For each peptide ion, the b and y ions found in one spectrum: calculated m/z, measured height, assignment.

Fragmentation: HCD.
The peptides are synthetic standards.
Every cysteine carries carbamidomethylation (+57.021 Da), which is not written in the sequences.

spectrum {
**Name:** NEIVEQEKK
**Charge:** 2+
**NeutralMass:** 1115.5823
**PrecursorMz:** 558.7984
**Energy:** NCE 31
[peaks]
147.113|0.090 "y1"
244.093|0.820 "b2"
275.208|0.170 "y2"
357.177|0.390 "b3"
380.714|0.040 "y6++"
404.250|0.040 "y3"
437.256|0.100 "y7++"
456.245|0.020 "b4"
501.777|0.080 "y8++"
532.309|0.100 "y4"
661.352|0.380 "y5"
760.420|1.000 "y6"
873.504|0.830 "y7"
1002.547|0.040 "y8"
}

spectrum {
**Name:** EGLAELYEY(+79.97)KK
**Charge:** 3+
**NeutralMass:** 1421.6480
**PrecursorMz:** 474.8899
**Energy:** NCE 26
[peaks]
147.113|0.040 "y1"
187.071|0.020 "b2"
259.622|0.010 "y3++"
405.675|0.170 "y5++"
462.217|0.490 "y6++"
518.237|0.240 "y3"
526.739|0.400 "y7++"
562.257|1.000 "y8++"
618.799|0.120 "y9++"
647.280|0.180 "y4"
810.343|0.200 "y5"
923.427|0.080 "y6"
}

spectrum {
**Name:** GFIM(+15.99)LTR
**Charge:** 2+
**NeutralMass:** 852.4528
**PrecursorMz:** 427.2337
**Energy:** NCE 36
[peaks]
175.119|0.568 "y1"
205.097|0.341 "b2"
276.167|0.341 "y2"
318.181|0.114 "b3"
325.189|0.068 "y5++"
389.251|0.932 "y3"
536.286|1.000 "y4"
649.370|0.364 "y5"
}

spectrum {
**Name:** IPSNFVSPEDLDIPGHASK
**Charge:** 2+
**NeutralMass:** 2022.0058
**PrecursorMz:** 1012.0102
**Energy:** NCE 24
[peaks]
147.113|0.040 "y1"
211.144|0.060 "b2"
305.182|0.070 "y3"
412.219|0.110 "b4"
559.287|0.150 "b5"
596.315|1.000 "y6"
658.356|0.330 "b6"
709.399|0.260 "y7"
745.388|0.260 "b7"
806.404|0.040 "y15++"
824.426|0.060 "y8"
842.441|0.040 "b8"
859.923|0.060 "b16++"
863.426|0.090 "y16++"
895.441|0.080 "b17++"
937.510|0.150 "y9"
938.957|0.090 "b18++"
955.468|0.290 "y18++"
1086.510|0.070 "b10"
1278.632|0.460 "y12"
1314.621|0.240 "b12"
1365.664|0.420 "y13"
1427.705|0.220 "b13"
1464.733|0.240 "y14"
1611.801|0.050 "y15"
1812.876|0.050 "y17"
}

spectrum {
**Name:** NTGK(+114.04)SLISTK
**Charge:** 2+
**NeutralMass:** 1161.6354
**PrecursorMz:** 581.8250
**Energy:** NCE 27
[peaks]
147.113|0.220 "y1"
216.098|0.290 "b2"
248.160|0.120 "y2"
335.193|1.000 "y3"
448.277|0.260 "y4"
474.280|0.250 "y8++"
515.257|0.230 "b4"
524.803|0.980 "y9++"
561.361|0.130 "y5"
648.393|0.620 "y6"
828.457|0.360 "b7"
890.531|0.280 "y7"
947.552|0.740 "y8"
}

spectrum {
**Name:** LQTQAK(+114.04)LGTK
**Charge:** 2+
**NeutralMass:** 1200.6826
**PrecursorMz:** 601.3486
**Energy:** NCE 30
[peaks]
147.113|0.070 "y1"
242.150|0.440 "b2"
248.160|0.030 "y2"
305.182|0.120 "y3"
343.198|0.070 "b3"
418.266|0.120 "y4"
471.256|0.020 "b4"
480.777|0.090 "y8++"
542.293|0.040 "b5"
544.807|0.060 "y9++"
660.404|0.110 "y5"
731.441|0.270 "y6"
784.431|0.020 "b6"
859.500|0.200 "y7"
897.515|0.020 "b7"
960.547|1.000 "y8"
1088.606|0.030 "y9"
}

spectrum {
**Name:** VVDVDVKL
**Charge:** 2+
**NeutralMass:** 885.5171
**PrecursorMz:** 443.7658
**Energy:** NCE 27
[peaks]
132.102|0.030 "y1"
199.144|0.520 "b2"
260.197|0.600 "y2"
314.171|0.210 "b3"
359.265|0.300 "y3"
394.232|0.020 "y7++"
413.239|0.020 "b4"
474.292|0.160 "y4"
528.266|0.110 "b5"
573.361|0.170 "y5"
688.388|1.000 "y6"
787.456|0.270 "y7"
}

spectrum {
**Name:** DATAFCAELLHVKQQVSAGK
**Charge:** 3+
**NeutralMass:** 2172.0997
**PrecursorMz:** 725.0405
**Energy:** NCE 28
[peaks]
147.113|0.010 "y1"
187.071|0.230 "b2"
204.134|0.030 "y2"
275.171|0.030 "y3"
288.119|0.240 "b3"
359.156|0.120 "b4"
362.203|0.080 "y4"
423.246|0.020 "y8++"
461.272|0.020 "y5"
472.780|0.020 "y9++"
506.225|0.040 "b5"
541.309|0.070 "y10++"
589.330|0.020 "y6"
597.851|0.030 "y11++"
654.393|0.070 "y12++"
717.389|0.040 "y7"
718.915|0.110 "y13++"
754.433|0.340 "y14++"
834.448|0.770 "y15++"
845.484|0.080 "y8"
907.983|1.000 "y16++"
943.501|0.530 "y17++"
985.494|0.020 "b18++"
994.025|0.240 "y18++"
1081.611|0.080 "y10"
1194.695|0.030 "y11"
}

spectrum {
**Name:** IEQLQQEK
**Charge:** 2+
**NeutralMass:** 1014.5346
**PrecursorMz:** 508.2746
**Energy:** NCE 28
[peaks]
147.113|0.070 "y1"
243.134|0.580 "b2"
276.155|0.060 "y2"
371.193|0.240 "b3"
387.211|0.110 "y6++"
404.214|0.130 "y3"
451.733|0.070 "y7++"
484.277|0.050 "b4"
532.273|0.220 "y4"
612.335|0.020 "b5"
645.357|0.410 "y5"
740.394|0.010 "b6"
773.415|1.000 "y6"
869.436|0.020 "b7"
902.458|0.520 "y7"
}

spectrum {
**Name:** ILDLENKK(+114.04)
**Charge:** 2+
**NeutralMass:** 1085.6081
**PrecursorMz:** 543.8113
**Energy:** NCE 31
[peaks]
227.175|0.260 "b2"
261.156|0.070 "y1"
342.202|0.260 "b3"
373.214|0.020 "y5++"
389.251|0.170 "y2"
455.286|0.010 "b4"
487.269|0.500 "y7++"
503.294|0.260 "y3"
632.336|0.240 "y4"
745.420|0.270 "y5"
860.447|1.000 "y6"
973.531|0.660 "y7"
}

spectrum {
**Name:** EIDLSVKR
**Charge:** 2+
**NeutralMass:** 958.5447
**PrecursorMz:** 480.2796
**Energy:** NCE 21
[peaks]
175.119|0.110 "y1"
243.134|0.250 "b2"
245.161|0.010 "y4++"
301.703|0.180 "y5++"
303.214|0.100 "y2"
358.161|0.170 "b3"
359.216|0.360 "y6++"
402.282|0.100 "y3"
415.758|0.250 "y7++"
489.314|0.550 "y4"
558.277|0.020 "b5"
602.398|0.240 "y5"
717.425|1.000 "y6"
830.509|0.010 "y7"
}